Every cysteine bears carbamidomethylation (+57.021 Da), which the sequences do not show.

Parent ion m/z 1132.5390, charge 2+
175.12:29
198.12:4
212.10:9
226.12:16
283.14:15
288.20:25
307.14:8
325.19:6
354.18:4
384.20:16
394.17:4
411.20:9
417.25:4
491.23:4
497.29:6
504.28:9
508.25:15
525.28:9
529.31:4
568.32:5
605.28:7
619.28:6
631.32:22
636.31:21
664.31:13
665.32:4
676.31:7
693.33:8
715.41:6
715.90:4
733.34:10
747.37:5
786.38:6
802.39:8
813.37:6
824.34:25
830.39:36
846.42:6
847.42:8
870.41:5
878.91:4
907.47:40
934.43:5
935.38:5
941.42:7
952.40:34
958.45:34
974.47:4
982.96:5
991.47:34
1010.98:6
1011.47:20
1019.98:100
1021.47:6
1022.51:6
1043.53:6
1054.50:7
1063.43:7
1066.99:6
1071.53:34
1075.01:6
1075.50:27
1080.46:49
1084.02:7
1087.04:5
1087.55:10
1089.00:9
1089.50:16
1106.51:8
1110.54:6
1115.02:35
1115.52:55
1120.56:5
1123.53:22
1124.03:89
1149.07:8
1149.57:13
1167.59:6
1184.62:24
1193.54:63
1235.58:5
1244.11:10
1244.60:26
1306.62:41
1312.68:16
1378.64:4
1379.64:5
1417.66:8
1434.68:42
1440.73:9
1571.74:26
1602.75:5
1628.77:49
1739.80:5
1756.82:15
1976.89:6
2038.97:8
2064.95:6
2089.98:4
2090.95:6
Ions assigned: y1 +R at 175.12, y2 +L at 288.20, y3 +E at 417.25, y4 +S at 504.28, y5 +C at 664.31, y6 +C at 824.34, y7 +Q at 952.40, y8 +Q at 1080.46, y9 +L at 1193.54, y10 +I at 1306.62, y11 +Q at 1434.68, y12 +H at 1571.74, y12 2+ at 786.38, y13 +G at 1628.77, y14 +Q at 1756.82, y14 2+ at 878.91, y16 2+ +PQ at 991.47, y17 +G at 2038.97, y17 2+ at 1019.98, y18 2+ +Q at 1084.02, b2 +PQ at 226.12, b5 +GPQ at 508.25, b6 +Q at 636.31, b7 +G at 693.33, b8 +H at 830.39, b9 +Q at 958.45, b10 +I at 1071.53, b11 +L at 1184.62, b12 +Q at 1312.68, b13 +Q at 1440.73, b17 at 1976.89, y7-NH3 at 935.38, y8-NH3 at 1063.43, y11-NH3 at 1417.66, y14-NH3 at 1739.80, y14-NH3 2+ at 870.41, y15-NH3 2+ at 934.43, y16-NH3 2+ at 982.96, y17-H2O 2+ at 1010.98, y17-NH3 2+ at 1011.47, y18-H2O 2+ at 1075.01, y18-NH3 2+ at 1075.50, b5-NH3 at 491.23, b6-NH3 at 619.28, b7-NH3 at 676.31, b8-NH3 at 813.37, b9-NH3 at 941.42, b10-NH3 at 1054.50, b11-NH3 at 1167.59, a2 at 198.12, a8 at 802.39, a10 at 1043.53, parent-H2O 2+ at 1123.53, parent-NH3 2+ at 1124.03, int QGPQ at 411.20
Best candidate: PQGPQQGHQILQQCCSELR
Probability correct: 99%
Modified residues: only the fixed ones | Chemical formula: C92H150N32O31S2 | Monoisotopic mass: 2263.0586 Da | Precursor error: +2.1 ppm | Intensity explained: 70% | Cleavages seen: 17 of 18 | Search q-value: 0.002 | Measured neutral mass: 2263.063 Da | Residues the ladder does not order: P4-Q5

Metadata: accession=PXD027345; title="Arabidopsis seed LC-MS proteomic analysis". The sample was prepared from Arabidopsis thaliana. Sample details: strain: Columbia-0; material: germinating seeds; genotype: wild type; extract: total protein, chloroform/methanol precipitation, tryptic digest. Enzymatic digestion was performed using trypsin. Instrument: Q Exactive HF, HCD.